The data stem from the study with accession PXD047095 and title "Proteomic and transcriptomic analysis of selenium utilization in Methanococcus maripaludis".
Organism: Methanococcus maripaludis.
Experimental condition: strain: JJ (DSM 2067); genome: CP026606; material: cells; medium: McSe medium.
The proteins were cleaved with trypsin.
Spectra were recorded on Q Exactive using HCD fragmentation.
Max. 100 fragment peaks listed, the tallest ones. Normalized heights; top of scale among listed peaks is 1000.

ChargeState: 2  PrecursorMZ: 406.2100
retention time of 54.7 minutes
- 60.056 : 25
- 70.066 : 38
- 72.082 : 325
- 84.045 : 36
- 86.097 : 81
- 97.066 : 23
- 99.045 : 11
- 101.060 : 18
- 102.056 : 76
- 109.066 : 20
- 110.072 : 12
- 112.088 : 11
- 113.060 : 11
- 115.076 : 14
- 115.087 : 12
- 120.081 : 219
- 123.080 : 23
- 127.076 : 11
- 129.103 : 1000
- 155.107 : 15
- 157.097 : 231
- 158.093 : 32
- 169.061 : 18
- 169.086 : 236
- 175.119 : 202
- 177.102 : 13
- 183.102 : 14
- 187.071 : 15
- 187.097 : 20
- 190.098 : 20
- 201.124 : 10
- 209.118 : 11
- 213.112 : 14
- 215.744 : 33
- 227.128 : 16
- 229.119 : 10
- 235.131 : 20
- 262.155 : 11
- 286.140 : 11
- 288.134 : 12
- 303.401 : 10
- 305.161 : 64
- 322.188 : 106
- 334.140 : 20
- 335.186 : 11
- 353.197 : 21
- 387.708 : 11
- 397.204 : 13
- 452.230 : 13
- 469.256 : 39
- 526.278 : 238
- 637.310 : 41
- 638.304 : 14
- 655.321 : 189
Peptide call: GVEGFFR
Match confidence: 99%
PTMs: none
Monoisotopic mass: 810.4024 Da
Precursor mass error: +3.7 ppm
Share of listed intensity explained: 77%
Bond coverage: 5 of 6
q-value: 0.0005
Observed mass: 810.405 Da
Residues the ladder does not order: G1-V2
Peak identities: 129.103 [a2], 72.082 [immonium V], 526.278 [y4], 157.097 [b2], 120.081 [immonium F], 175.119 [y1], 655.321 [y5], 322.188 [y2], 102.056 [immonium E], 305.161 [y2-NH3], 469.256 [y3], 84.045 [immonium E-H2O], 158.093 [y1-NH3], 334.140 [EGF internal], 169.061 [EG-H2O internal], 187.071 [EG internal], 452.230 [y3-NH3], 397.204 [precursor-H2O 2+], 112.088 [immonium R-NH3], 286.140 [b3], 229.119 [VE internal], 201.124 [VE-CO internal]